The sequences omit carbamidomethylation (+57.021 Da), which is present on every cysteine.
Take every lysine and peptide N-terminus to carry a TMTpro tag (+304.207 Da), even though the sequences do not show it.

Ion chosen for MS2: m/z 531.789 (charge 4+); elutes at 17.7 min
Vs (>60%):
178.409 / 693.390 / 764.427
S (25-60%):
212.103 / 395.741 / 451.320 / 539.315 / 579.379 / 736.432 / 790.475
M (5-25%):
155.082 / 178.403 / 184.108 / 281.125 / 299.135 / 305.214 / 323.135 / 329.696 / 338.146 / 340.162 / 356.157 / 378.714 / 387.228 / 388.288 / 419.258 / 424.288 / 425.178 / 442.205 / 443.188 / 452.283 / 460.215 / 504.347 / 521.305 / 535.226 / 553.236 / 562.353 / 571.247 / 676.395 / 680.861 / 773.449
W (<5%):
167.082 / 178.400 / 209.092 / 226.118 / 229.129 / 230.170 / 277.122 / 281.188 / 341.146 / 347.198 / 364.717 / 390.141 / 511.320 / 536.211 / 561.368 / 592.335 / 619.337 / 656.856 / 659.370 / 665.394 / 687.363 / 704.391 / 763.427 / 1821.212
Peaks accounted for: [(451.320, "y1"), (579.379, "y2"), (790.475, "y4"), (395.741, "y4^2"), (680.861, "y11^2"), (452.283, "b1"), (539.315, "b2"), (693.390, "b4"), (764.427, "b5"), (561.368, "y2-H2O"), (562.353, "y2-NH3"), (676.395, "y3-NH3"), (773.449, "y4-NH3"), (387.228, "y4-NH3^2"), (521.305, "b2-H2O"), (424.288, "a1"), (511.320, "a2"), (665.394, "a4"), (736.432, "a5"), (155.082, "internal PG"), (184.108, "internal PN-CO"), (212.103, "internal PN"), (226.118, "internal QP"), (299.135, "internal PGGS"), (340.162, "internal QPN"), (356.157, "internal PGGSG"), (443.188, "internal PGGSGS"), (305.214, "whole tag")]
Sequence: FSPGAPGGSGSQPNQK (90%)
Modified residues: only the fixed ones
Theoretical neutral mass: 2123.1257 Da
Organism: Homo sapiens
Measured neutral mass: 2123.127 Da

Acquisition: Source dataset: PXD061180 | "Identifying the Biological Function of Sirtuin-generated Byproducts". Sample species: Homo sapiens. Sample conditions: strain: HCT116; material: cell lysate; extract: soluble fraction after 48-58 °C heat gradient; multiplexed treatments: water control, O-acetyl-ADP-ribose, ADP-ribose, nicotinamide, NAD, AMP (1 mM each). Proteolysis: trypsin. Fragmentation was carried out by HCD, with Orbitrap Fusion Lumos as the instrument.